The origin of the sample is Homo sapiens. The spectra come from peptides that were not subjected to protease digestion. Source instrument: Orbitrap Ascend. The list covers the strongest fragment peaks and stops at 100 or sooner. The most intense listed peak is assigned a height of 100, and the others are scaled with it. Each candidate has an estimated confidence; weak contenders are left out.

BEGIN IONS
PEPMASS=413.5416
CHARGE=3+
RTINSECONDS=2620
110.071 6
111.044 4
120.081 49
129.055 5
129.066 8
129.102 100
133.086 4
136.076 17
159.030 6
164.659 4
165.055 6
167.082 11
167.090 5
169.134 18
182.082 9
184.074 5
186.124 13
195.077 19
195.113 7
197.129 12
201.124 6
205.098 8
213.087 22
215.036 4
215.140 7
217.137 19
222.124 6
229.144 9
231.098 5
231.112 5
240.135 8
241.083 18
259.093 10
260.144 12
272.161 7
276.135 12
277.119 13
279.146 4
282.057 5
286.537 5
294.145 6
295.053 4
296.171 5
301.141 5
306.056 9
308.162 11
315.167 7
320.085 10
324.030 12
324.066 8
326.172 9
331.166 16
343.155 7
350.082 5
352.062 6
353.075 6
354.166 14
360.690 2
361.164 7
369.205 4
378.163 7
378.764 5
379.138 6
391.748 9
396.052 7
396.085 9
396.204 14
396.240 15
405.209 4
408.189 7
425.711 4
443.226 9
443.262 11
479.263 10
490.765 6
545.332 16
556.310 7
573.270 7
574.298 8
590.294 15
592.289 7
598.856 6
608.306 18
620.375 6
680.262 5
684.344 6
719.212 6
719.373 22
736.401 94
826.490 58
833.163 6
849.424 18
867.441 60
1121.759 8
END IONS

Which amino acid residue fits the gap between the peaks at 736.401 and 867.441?
Observed 131.040, residue mass 131.040, matched to methionine (M).

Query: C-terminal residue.
It is phenylalanine (F).

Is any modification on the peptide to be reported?
None to report.

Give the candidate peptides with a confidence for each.
EEIMKEGKQF
Confidence: 0.99

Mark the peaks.
120.081 F immonium
231.098 a2
240.135 y4^2+
241.083 b2-18
259.093 b2
276.135 y2-18
277.119 y2-17
294.145 y2
315.167 int. KEG
354.166 b3-18
425.711 y7-17^2+
443.226 int. EGKQ
443.262 int. KEGK
479.263 y4
490.765 y8^2+
590.294 y5-18
608.306 y5
719.373 y6-17
736.401 y6
849.424 y7-18
867.441 y7